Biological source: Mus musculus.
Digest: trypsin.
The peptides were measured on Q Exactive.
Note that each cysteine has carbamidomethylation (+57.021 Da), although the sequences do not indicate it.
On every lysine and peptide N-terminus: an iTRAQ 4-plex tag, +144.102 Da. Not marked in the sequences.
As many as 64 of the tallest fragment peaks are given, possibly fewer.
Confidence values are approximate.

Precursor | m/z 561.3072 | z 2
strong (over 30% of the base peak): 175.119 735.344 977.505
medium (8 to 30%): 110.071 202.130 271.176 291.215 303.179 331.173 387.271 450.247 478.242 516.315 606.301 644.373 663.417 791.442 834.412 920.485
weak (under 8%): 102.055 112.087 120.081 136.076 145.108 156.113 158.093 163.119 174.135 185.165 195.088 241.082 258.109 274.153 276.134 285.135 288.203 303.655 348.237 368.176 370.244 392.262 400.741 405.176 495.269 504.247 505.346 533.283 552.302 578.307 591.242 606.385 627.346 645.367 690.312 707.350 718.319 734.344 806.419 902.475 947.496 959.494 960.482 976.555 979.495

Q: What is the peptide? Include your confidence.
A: GEFQEVLR (0.99)

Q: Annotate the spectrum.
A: {"E immonium": 102.055, "R-NH3 immonium": 112.087, "F immonium": 120.081, "cleaved tag": 145.108, "y1-NH3": 158.093, "a1": 174.135, "y1": 175.119, "b1": 202.130, "internal QE": 258.109, "y2-NH3": 271.176, "internal FQ": 276.134, "y2": 288.203, "a2": 303.179, "b2": 331.173, "y3-NH3": 370.244, "y3": 387.271, "internal EFQ": 405.176, "a3": 450.247, "b3": 478.242, "internal FQEV": 504.247, "y4": 516.315, "p-H2O^2": 552.302, "a4": 578.307, "b4": 606.301, "y5-NH3": 627.346, "y5": 644.373, "a5": 707.350, "b5-NH3": 718.319, "b5": 735.344, "y6": 791.442, "a6": 806.419, "b6": 834.412, "y7-H2O": 902.475, "y7": 920.485, "b7": 947.496}

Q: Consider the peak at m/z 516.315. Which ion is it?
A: The annotation at m/z 516.315 is y4, which stands for the last 4 residues (EVLR), charge 1+.

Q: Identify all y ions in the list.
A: y1, y2, y3, y4, y5, y6 and y7.

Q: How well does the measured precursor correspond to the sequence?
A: Calculation gives m/z 561.3072, hence an error of 0.0 ppm.